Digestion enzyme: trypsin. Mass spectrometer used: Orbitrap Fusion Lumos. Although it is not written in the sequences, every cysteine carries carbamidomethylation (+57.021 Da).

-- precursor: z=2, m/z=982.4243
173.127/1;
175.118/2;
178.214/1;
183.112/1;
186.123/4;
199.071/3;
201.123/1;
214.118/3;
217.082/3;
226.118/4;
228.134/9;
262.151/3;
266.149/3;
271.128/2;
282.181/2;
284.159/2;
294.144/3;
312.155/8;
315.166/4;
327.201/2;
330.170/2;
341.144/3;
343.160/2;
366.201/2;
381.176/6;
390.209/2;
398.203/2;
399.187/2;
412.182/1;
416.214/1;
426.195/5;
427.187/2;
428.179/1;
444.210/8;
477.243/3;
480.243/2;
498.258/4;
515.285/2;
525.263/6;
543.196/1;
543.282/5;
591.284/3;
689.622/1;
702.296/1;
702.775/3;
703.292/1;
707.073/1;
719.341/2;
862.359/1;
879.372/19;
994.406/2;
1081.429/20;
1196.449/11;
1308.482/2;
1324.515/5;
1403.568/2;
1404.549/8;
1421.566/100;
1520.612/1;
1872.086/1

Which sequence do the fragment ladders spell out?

The precursor ion at m/z 982.4243 carries charge 2+, so its neutral mass is 1962.834 Da.

y ions, from the C-terminus, starting at water plus a proton (19.018):
y1 175.118: +156.100 = R
y2 262.151: +87.033 = S
y3 390.209: +128.058 = Q
y4 477.243: +87.034 = S
y5 591.284: +114.041 = N
y6 719.341: +128.057 = Q
y7 879.372: +160.031 = C(+57.02)
y8 994.406: +115.034 = D
y9 1081.429: +87.023 = S
y10 1196.449: +115.020 = D
y11 1324.515: +128.066 = Q
y12 1421.566: +97.051 = P
Last y ion to MH+: 542.28 = an unassigned stretch

b ions: N-terminus first, starting mass one proton (1.007):
b2 217.082: +216.075 = a gap (could be D + T, or E + S, in either order)
b3 330.170: +113.088 = L/I
b4 444.210: +114.040 = N
b5 543.282: +99.072 = V

These steps get as far as [216.075]LNVPQDSDCQNSQSR, leaving the gaps open. Read L as L or I.

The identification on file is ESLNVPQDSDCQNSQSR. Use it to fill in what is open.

The gap of 216.075 is ES, calculated 216.075.
Its calculated mass is 1962.834 Da, and the precursor gives 1962.834.

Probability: 0.99
Ion assignments: y12 at 1421.566 | y9 at 1081.429 | y7 at 879.372 | y10 at 1196.449 | internal LN at 228.134 | b4 at 444.210 | b3-18 at 312.155 | y12-17 at 1404.549 | b5-18 at 525.263 | b4-18 at 426.195 | y11 at 1324.515 | b5 at 543.282 | internal NV-28 at 186.123 | internal SLN at 315.166 | internal PQ at 226.118 | y12-17^2 at 702.775 | b2-18 at 199.071 | b2 at 217.082 | internal PQD at 341.144 | internal NV at 214.118 | y2 at 262.151 | y4 at 477.243 | y5 at 591.284 | y6 at 719.341 | y8 at 994.406 | b4-17 at 427.187 | a5 at 515.285 | y12-18 at 1403.568 | y3 at 390.209 | b3 at 330.170 | internal LNV at 327.201 | y1 at 175.118 | internal SL-28 at 173.127 | internal SL at 201.123 | internal PQDS at 428.179 | y7-17 at 862.359 | a4 at 416.214 | internal SL-18 at 183.112